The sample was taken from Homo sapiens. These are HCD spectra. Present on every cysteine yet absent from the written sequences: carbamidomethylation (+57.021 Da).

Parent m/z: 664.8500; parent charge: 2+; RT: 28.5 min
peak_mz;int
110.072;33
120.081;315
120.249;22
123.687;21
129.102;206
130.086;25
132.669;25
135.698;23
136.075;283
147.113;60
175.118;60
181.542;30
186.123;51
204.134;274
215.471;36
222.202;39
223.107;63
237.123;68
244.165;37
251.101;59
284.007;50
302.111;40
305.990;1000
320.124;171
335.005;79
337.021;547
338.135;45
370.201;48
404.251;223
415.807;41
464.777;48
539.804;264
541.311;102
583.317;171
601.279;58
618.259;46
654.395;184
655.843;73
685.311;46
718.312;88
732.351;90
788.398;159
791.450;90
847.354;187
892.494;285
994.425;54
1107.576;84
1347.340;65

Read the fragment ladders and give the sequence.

Converting the precursor at m/z 664.8500 (2+) to neutral mass gives 1327.685 Da.

Starting from water plus a proton (19.018), the y series reads from the C-terminus:
y1 147.113: +128.095 = K
y2 204.134: +57.021 = G
y4 404.251: +200.117 = maybe L/I + S, or T + V; order not shown
y5 541.311: +137.060 = H
y6 654.395: +113.084 = L/I
y7 791.450: +137.055 = H
y8 892.494: +101.044 = T
Remainder from the last y ion to MH+: 436.20 = unidentified residues

b ions read from the N-terminal end; the starting point is a proton (1.007):
b2 251.101: +250.094 = maybe S + Y; order not shown
b3 338.135: +87.034 = S
b ion 788.398: +450.263 = unidentified residues

The complement of y 892.494 lies 99.07 from b 338.135: V

These singly charged ions give only part of the sequence: [gap 250.094]SVTHLH[gap 200.117]GK. L stands for leucine or isoleucine, which have the same mass.

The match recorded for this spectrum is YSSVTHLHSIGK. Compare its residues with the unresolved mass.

YS accounts for the 250.094 gap (calc. 250.095).
SI accounts for the 200.117 gap (calc. 200.116).
Calculated mass 1327.688 Da; observed 1327.685 Da.

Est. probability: 99%
Peaks accounted for: [(110.072, "H immonium"), (129.102, "y1-H2O"), (130.086, "y1-NH3"), (136.075, "Y immonium"), (147.113, "y1"), (186.123, "y2-H2O"), (204.134, "y2"), (223.107, "a2"), (251.101, "b2"), (320.124, "b3-H2O"), (338.135, "b3"), (404.251, "y4"), (539.804, "y10 2+"), (541.311, "y5"), (583.317, "y11 2+"), (654.395, "y6"), (655.843, "precursor-H2O 2+"), (788.398, "b7"), (791.450, "y7"), (892.494, "y8")]